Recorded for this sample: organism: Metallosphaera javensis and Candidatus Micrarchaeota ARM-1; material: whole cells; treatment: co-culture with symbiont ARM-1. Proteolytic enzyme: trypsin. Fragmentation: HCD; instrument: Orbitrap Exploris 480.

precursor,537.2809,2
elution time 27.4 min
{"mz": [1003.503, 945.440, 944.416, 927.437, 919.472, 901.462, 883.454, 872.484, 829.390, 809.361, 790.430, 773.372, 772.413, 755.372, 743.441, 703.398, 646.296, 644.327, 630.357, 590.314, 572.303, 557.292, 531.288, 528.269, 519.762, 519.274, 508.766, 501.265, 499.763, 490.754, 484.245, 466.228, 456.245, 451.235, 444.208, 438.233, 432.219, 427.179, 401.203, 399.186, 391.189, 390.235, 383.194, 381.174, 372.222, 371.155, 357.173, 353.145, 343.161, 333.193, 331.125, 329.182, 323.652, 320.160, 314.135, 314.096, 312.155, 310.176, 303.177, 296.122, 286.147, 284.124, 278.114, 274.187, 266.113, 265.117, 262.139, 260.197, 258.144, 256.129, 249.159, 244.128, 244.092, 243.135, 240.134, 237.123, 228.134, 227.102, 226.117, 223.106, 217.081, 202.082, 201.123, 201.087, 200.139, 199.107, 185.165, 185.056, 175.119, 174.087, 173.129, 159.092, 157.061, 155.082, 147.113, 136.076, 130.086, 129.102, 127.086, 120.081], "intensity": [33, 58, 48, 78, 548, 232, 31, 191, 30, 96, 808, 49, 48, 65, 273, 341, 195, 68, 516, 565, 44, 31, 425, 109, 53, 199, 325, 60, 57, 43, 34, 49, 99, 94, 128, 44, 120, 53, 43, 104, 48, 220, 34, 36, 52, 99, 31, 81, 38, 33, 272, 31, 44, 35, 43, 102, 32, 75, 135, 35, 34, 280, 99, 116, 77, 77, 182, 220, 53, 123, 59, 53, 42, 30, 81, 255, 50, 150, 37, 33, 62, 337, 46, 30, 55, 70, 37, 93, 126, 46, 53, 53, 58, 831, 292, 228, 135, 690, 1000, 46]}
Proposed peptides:
- GPESLAEKDK, probability 90%
Modified residues: none; Elemental formula: C45H76N12O18; Precursor error: +6.7 ppm; Share of listed intensity explained: 61%; Bonds covered: 9 of 9; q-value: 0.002; Neutral mass: 1072.547 Da; Specificity: one end was not made by the enzyme; Stretches of unproven order: none
Marked peaks: {"a2": 127.086, "y1-H2O": 129.102, "y1-NH3": 130.086, "y1": 147.113, "b2": 155.082, "internal SL-CO": 173.129, "internal PE-CO": 199.107, "internal AE": 201.087, "internal SL": 201.123, "internal ES": 217.081, "internal PE": 227.102, "internal EK-H2O": 240.134, "y2-H2O": 244.128, "a3": 256.129, "internal EK": 258.144, "y2": 262.139, "b3-H2O": 266.113, "b3": 284.124, "internal PES-H2O": 296.122, "internal PES": 314.135, "internal AEK": 329.182, "a4": 343.161, "b4-H2O": 353.145, "b4": 371.155, "y3-H2O": 372.222, "y3": 390.235, "internal ESLA": 401.203, "internal AEKD": 444.208, "y8-H2O++": 451.235, "a5": 456.245, "b5-H2O": 466.228, "b5": 484.245, "y9-H2O++": 499.763, "y4-H2O": 501.265, "y9++": 508.766, "y4": 519.274, "precursor-H2O++": 528.269, "y5-H2O": 572.303, "y5": 590.314, "y6": 703.398, "y7-H2O": 772.413, "y7": 790.430, "y8-H2O": 901.462, "y8": 919.472, "b9": 927.437}